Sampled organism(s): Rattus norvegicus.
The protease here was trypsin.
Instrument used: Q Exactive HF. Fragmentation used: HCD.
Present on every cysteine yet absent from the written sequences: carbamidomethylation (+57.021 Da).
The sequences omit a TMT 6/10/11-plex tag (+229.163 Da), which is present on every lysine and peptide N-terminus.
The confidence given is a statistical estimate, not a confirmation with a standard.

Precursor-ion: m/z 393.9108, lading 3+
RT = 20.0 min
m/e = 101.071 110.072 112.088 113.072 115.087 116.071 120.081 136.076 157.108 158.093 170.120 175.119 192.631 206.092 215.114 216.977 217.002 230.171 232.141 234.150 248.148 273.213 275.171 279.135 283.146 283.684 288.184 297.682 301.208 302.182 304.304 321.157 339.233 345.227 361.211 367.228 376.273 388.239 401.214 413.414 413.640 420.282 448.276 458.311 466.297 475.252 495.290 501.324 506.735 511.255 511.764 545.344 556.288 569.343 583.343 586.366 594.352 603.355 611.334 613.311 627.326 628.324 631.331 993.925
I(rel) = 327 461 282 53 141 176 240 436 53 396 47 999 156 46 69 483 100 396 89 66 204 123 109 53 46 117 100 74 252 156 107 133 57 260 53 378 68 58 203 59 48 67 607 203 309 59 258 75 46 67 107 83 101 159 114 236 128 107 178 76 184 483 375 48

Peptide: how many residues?
8 residues in total.

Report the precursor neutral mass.
Subtract 1.00728 from the m/z and multiply the result by 3: 1178.711 Da.

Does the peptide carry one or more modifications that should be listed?
Nope.

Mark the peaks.
| m/z | ion |
|---|---|
| 101.071 | imm(Q) |
| 110.072 | imm(H) |
| 112.088 | imm(R-NH3) |
| 157.108 | y1-H2O |
| 158.093 | y1-NH3 |
| 175.119 | y1 |
| 215.114 | y2-NH3 |
| 230.171 | intact tag |
| 232.141 | y2 |
| 248.148 | b2++ |
| 297.682 | b3++ |
| 339.233 | a1 |
| 345.227 | y3 |
| 367.228 | b1 |
| 388.239 | precursor-NH3+++ |
| 458.311 | y4 |
| 495.290 | b2 |
| 569.343 | y5-NH3 |
| 586.366 | y5 |
| 594.352 | b3 |

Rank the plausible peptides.
HQVQLLGR (firm, 99%)